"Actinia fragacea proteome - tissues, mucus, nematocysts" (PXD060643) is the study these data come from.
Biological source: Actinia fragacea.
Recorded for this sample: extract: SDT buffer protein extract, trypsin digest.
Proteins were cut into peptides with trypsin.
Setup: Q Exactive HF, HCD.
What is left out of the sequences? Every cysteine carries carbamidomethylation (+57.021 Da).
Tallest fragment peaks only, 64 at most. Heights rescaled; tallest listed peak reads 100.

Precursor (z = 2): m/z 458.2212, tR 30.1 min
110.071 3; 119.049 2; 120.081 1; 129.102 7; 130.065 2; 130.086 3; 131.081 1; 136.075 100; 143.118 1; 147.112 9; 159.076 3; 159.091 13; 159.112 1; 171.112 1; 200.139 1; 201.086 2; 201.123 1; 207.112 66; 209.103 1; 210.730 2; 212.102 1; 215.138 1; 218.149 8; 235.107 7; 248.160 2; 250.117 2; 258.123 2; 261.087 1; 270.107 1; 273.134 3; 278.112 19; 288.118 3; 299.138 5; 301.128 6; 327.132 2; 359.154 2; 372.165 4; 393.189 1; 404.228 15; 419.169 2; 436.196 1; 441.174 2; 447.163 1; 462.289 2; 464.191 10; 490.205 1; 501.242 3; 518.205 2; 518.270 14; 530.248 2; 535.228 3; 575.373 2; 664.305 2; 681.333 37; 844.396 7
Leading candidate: AYYNWAK
Confidence: very high, 99%
Mods: none; Molecular formula: C45H58N10O11; Explained intensity: 88%; Bonds covered: 6 of 6; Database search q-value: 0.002; Neutral mass: 914.428 Da; Order not shown by the fragments: none
Interpreted peaks: 136.08 imm. Y, 207.11 a(2), 681.33 y(5), 278.11 internal YN, 404.23 y(3), 518.27 y(4), 159.09 imm. W, 464.19 internal YNW, 147.11 y(1), 218.15 y(2), 235.11 b(2), 844.40 y(6), 129.10 y(1)-H2O, 301.13 internal NW, 299.14 internal YY-CO, 372.17 internal NWA, 535.23 internal YNWA, 130.09 y(1)-NH3, 273.13 internal NW-CO, 501.24 y(4)-NH3, 664.31 y(5)-NH3, 441.17 internal YYN, 258.12 internal WA, 327.13 internal YY, 250.12 internal YN-CO, 200.14 y(2)-H2O, 201.12 y(2)-NH3